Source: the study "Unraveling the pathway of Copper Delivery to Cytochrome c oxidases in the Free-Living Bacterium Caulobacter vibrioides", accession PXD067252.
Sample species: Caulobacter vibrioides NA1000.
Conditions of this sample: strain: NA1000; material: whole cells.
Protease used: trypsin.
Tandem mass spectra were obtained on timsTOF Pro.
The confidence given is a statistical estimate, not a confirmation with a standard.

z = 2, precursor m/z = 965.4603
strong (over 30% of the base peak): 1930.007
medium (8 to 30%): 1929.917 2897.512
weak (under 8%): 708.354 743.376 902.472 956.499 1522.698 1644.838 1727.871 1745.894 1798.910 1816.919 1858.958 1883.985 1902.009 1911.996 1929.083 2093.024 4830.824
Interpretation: FFLHYGDMTDSTNLIR
Chance of being right: 60%
Observed mass: 1928.906 Da
Fragment annotation: 708.354 = b5+; 902.472 = y8-NH3+; 1522.698 = y13+; 1929.917 = prec+